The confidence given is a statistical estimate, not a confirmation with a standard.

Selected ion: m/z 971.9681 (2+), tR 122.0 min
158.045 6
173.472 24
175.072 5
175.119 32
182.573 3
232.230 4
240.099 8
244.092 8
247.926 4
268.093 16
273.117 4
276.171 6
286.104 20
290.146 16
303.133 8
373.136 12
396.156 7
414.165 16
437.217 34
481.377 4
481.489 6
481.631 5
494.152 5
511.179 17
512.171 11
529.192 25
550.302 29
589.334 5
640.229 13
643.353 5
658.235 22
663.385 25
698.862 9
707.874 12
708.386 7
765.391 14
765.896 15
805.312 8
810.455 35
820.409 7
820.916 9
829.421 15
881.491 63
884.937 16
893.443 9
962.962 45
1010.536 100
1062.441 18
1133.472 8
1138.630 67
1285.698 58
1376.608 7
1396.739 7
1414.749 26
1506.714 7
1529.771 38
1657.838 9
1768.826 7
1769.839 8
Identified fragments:
y1 +R 175.12
y2 +D 290.15
y3 +F 437.22
y4 +L 550.30
y5 +L 663.39
y6 +F 810.46
y7 +A 881.49
y8 +E 1010.54
y9 +K 1138.63
y10 +F 1285.70
y10^2 643.35
y11 +E 1414.75
y11^2 707.87
y12 +D 1529.77
y12^2 765.39
y13 +Q 1657.84
y13^2 829.42
y14^2 +Q 893.44
b1 +[Formyl]-E 158.05
b2 +Q 286.10
b3 +Q 414.17
b4 +D 529.19
b5 +E 658.24
b6 +F 805.31
b8 +KE 1062.44
b9 +A 1133.47
b12 +FLL 1506.71
b14 +FD 1768.83
y2-NH3 273.12
y11-H2O 1396.74
y11-H2O^2 698.86
y13-H2O^2 820.41
y13-NH3^2 820.92
y14-NH3^2 884.94
b2-H2O 268.09
b3-H2O 396.16
b4-H2O 511.18
b4-NH3 512.17
b5-H2O 640.23
b11-NH3 1376.61
precursor-H2O^2 962.96
int QD 244.09
int FK 276.17
int QDE 373.14
y12^2 M+1 765.90
b14 M+1 1769.84
Best match: [Formyl]-EQQDEFKEAFLLFDR (prob. 85%); else another sequence or form (prob. 15%)
Formula: C88H127N21O29; Theoretical neutral mass: 1941.9109 Da; Precursor mass error: +5.6 ppm; Bonds covered: 14 of 14; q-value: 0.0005; Observed mass: 1941.922 Da; Stretches of unproven order: none

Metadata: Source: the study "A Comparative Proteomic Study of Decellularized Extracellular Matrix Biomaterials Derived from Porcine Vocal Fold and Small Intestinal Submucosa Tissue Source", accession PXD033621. The sample was sourced from Sus scrofa. The sample: material: vocal fold; treatment: decellularized. Cleavage enzyme: trypsin. Source instrument: Orbitrap Fusion.